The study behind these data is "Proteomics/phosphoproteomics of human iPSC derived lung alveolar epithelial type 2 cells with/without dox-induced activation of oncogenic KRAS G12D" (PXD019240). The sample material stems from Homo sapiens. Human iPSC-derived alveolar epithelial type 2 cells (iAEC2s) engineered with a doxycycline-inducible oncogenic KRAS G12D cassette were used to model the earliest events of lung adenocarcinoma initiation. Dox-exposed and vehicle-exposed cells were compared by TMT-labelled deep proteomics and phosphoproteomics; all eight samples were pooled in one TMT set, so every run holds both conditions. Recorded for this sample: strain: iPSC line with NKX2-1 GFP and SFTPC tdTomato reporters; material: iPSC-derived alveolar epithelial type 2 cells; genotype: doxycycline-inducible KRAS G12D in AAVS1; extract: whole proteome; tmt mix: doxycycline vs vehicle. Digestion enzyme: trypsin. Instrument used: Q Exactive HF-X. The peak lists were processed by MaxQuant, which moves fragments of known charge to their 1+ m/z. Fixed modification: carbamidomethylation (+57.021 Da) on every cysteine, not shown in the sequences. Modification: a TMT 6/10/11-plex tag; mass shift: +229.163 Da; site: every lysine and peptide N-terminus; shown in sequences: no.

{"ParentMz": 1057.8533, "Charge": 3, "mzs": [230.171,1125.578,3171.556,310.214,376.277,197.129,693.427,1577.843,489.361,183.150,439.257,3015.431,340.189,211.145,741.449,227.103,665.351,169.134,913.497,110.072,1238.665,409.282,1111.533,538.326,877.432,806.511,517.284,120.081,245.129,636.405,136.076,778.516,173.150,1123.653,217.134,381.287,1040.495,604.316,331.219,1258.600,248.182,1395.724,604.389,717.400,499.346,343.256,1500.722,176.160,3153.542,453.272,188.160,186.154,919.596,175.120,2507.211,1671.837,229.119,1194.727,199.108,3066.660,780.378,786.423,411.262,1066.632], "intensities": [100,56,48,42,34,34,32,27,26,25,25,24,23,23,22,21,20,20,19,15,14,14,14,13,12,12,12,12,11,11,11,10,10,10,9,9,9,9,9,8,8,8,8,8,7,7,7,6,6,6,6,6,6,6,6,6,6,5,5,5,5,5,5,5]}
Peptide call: TGESLCYAFIEFEKEEDCEK - 99%
Mods: only the fixed ones
Formula: C131[13C]12H218N27[15N]3O46S2
Monoisotopic mass: 3170.5397 Da
Mass error: -0.5 ppm
Share of listed intensity explained: 34%
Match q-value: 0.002
Protein match: Peptidyl-prolyl cis-trans isomerase-like 4 (PPIL4, Q8WUA2)
Position in protein: 277-296
Species: Homo sapiens
Order not fixed by the main ion series: G2-E3, I10-E11, F12-E13, K14-E16, C18-E19
Fragment assignments:
120.081: immonium F
136.076: immonium Y
230.171: intact tag
331.219: b1+
376.277: y1+
517.284: b3+
604.316: b4+
665.351: y3+
717.400: b5+
780.378: y4+
877.432: b6+
1040.495: b7+
1111.533: b8+
1258.600: b9+
1395.724: y7+
1500.722: b11+
1671.837: y9+
2507.211: b17+
3171.556: precursor+